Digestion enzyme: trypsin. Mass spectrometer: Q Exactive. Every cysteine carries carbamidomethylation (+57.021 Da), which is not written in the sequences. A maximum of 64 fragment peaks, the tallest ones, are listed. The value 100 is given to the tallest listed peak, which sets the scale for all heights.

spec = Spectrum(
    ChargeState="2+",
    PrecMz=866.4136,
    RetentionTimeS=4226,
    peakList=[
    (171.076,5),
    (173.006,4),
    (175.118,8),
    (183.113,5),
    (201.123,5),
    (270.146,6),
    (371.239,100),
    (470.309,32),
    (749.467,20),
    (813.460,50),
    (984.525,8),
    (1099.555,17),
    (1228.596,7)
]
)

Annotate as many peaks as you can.
y1 +R = 175.118; y3 +PV = 371.239; y4 +V = 470.309; y7 +PM[Oxidation]V = 813.460; y9 +GN = 984.525; y10 +D = 1099.555; y11 +E = 1228.596; b2 +VT = 201.123; y7-CH4SO = 749.467; b2-H2O = 183.113; b3-H2O = 270.146

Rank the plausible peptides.
VTSTDEDGNPM[Oxidation]VVPVR (confidence 0.99)

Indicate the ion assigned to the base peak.
At m/z 371.239 the ion is y3, which denotes the last 3 residues (PVR), charge 1+.

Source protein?
Acetyl-coa carboxylase (ACC, B5YMF5, Thalassiosira pseudonana), residues 1316 to 1331.

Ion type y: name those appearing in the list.
y1, y3, y4, y7, y9, y10 and y11.